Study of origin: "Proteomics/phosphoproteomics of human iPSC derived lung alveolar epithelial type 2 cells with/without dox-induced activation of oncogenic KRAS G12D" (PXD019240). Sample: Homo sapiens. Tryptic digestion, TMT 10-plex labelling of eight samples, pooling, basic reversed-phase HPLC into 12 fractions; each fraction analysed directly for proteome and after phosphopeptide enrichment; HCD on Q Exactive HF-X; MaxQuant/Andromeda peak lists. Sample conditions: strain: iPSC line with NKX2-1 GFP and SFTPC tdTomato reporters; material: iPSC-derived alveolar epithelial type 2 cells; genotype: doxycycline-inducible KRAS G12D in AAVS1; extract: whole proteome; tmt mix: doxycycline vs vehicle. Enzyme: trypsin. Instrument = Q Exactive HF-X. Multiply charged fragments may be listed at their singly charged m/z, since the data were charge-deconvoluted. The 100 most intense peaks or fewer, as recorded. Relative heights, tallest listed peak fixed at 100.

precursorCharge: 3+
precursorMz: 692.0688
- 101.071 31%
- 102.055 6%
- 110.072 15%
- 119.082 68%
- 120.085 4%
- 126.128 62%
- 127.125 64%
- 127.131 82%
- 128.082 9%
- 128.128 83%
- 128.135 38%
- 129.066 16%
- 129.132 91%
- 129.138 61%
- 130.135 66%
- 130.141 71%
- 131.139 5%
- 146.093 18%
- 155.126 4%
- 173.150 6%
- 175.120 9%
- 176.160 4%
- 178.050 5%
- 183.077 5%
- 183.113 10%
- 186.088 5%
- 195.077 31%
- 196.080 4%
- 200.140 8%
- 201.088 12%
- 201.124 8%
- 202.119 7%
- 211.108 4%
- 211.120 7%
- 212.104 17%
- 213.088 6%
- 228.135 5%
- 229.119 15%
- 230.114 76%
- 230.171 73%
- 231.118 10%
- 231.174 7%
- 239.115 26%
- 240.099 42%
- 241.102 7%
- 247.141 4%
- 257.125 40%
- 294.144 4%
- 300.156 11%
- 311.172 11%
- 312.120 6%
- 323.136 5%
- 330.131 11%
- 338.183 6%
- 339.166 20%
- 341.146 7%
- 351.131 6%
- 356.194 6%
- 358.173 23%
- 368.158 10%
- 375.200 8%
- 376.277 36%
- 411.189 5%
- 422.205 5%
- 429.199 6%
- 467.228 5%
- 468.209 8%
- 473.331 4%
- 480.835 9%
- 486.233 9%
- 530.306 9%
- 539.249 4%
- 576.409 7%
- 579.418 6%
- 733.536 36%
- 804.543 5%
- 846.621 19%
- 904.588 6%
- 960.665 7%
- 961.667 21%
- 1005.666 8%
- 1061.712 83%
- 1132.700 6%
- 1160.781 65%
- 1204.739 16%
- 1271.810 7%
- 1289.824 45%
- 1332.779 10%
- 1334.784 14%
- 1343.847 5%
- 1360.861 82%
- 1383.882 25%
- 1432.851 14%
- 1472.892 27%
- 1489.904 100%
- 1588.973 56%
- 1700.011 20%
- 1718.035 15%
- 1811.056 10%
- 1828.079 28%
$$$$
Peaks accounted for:
y1: 376.277
y2: 733.536
y3: 846.621
y4: 960.665
y4²⁺: 480.835
y5: 1061.712
y6: 1160.781
y7: 1289.824
y8: 1360.861
y9: 1489.904
y10: 1588.973
b2: 230.114
b3: 358.173
b4: 486.233
y7-H2O: 1271.810
y8-NH3: 1343.847
y11-NH3: 1700.011
y12-NH3: 1828.079
b2-H2O: 212.104
b2-NH3: 213.088
b3-NH3: 341.146
a2: 202.119
int(EA-H2O): 183.077
int(VT-H2O): 183.113
int(QV-CO): 200.140
int(EA): 201.088
int(VT): 201.124
int(VE-H2O): 211.108
int(QV): 228.135
int(VE): 229.119
int(QQ): 257.125
int(VEA): 300.156
int(EAE-H2O): 312.120
int(EAE): 330.131
int(QQV): 356.194
int(VEAE): 429.199
imm(Q): 101.071
imm(E): 102.055
intact tag: 230.171
tag reporter: 126.128
tag reporter: 127.125
tag reporter: 127.131
tag reporter: 128.128
tag reporter: 128.135
tag reporter: 129.132
tag reporter: 129.138
tag reporter: 130.135
tag reporter: 130.141
tag reporter: 131.139
b2+i: 231.118
intact tag+i: 231.174
ID: TQQQVEAEVTNIK[+229.1629]K[+229.1629]
Confidence: very high, 99%
Chemical formula: C84[13C]8H158N22[15N]2O29
Mass error: +0.5 ppm
Matched intensity: 74%
Backbone bonds with an ion: 12 of 13
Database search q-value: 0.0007
Protein: COP9 signalosome complex subunit 7b (COPS7B, Q9H9Q2)
Residues: 205-218
Taxon: Homo sapiens
Residues the ladder does not order: T1-Q2